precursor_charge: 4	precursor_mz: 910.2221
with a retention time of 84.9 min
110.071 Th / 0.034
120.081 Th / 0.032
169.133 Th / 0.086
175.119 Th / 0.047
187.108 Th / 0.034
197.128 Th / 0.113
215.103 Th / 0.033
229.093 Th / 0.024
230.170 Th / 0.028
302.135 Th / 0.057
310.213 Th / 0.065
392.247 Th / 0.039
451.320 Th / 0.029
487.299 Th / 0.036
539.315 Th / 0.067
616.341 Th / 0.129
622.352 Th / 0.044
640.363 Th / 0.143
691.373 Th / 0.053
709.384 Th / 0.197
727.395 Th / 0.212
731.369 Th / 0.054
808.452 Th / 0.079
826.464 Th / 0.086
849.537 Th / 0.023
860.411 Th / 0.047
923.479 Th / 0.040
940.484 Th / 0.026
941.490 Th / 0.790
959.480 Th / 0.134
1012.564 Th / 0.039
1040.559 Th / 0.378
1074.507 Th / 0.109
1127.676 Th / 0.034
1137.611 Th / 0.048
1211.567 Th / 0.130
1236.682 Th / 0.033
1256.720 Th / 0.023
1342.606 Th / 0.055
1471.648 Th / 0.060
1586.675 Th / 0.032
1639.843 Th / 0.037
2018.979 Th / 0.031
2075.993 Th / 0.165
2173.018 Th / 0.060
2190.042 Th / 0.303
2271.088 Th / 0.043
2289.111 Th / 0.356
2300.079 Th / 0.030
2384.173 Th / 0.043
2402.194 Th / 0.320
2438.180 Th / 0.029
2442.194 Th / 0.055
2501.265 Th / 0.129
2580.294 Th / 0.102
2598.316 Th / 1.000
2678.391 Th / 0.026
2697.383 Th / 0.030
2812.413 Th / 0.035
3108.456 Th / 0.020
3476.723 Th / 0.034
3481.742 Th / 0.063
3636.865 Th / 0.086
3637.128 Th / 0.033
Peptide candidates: {"(tmtpro)-SFTSVDVPVIVNGK(tmtpro)DEMHDVEDELAQR": 0.99}
Modified residues: a TMTpro tag on the N-terminus and a TMTpro tag on K14; Elemental formula: C145[13C]14H255N37[15N]4O53S; Share of listed intensity explained: 90%; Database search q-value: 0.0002; Measured neutral mass: 3636.859 Da; Order not shown by the fragments: L24-Q26
Peak identities:
110.07	immonium H
120.08	immonium F
169.13	int VP-CO
175.12	y1
187.11	int SV
197.13	int VP
215.10	int VD
302.14	int SVD
310.21	int PVI
392.25	b1
487.30	y4
539.32	b2
616.34	y5
622.35	b3-H2O
640.36	b3
709.38	b4-H2O
727.40	b4
731.37	y6
808.45	b5-H2O
826.46	b5
860.41	y7
923.48	b6-H2O
941.49	b6
959.48	y8
1012.56	a7
1040.56	b7
1074.51	y9
1137.61	b8
1211.57	y10
1236.68	b9
1342.61	y11
1471.65	y12
1586.68	y13
2018.98	y14
2075.99	y15
2173.02	y16-NH3
2190.04	y16
2271.09	y17-H2O
2289.11	y17
2384.17	y18-H2O
2402.19	y18
2501.27	y19
2580.29	y20-H2O
2598.32	y20
2697.38	y21
2812.41	y22

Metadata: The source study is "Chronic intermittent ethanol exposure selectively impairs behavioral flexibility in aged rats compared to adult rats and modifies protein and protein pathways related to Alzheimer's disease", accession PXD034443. Sample species: Rattus norvegicus. Conditions of this sample: material: hippocampus; time: young adult (8 weeks old at start); tmt mix: ethanol gavage and water gavage rats; fraction: 22. Digestion enzyme: trypsin. The spectra were recorded on Q Exactive HF.